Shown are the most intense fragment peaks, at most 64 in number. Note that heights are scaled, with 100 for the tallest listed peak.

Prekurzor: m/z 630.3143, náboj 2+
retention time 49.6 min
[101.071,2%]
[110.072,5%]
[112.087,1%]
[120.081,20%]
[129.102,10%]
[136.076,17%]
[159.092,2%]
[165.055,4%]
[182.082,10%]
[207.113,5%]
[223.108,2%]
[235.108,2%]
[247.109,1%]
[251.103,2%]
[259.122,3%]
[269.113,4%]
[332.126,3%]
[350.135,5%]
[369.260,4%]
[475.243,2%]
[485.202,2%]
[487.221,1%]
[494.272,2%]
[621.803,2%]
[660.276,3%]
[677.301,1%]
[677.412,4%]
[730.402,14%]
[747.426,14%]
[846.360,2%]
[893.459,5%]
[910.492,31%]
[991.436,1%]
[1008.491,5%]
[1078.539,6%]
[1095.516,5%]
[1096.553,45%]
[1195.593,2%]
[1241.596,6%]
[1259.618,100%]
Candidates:
1. FSDYPRGVRY (99%)
Mods: none; Formula: C58H82N16O16; Monoisotopic mass: 1258.6095 Da; Error: +3.6 ppm; Share of listed intensity explained: 69%; Backbone bonds with an ion: 5 of 9; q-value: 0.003
Annotation: 112.087 [imm R-NH3], 120.081 [imm F], 136.076 [imm Y], 182.082 [y1+], 207.113 [a2+], 235.108 [b2+], 332.126 [b3-H2O+], 350.135 [b3+], 494.272 [y4+], 621.803 [parent-NH3++], 730.402 [y6-NH3+], 747.426 [y6+], 893.459 [y7-NH3+], 910.492 [y7+], 1008.491 [y8-NH3+], 1078.539 [b9+], 1095.516 [y9-NH3+], 1259.618 [parent+]

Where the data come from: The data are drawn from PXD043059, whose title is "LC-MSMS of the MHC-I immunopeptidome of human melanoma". Material from Homo sapiens was analysed. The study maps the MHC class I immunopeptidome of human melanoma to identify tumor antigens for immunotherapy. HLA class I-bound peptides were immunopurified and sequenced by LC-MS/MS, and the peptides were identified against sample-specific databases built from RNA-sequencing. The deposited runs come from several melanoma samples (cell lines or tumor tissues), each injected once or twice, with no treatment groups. No protease digestion was performed before the peptides were measured. Analysis was carried out on orbitrap.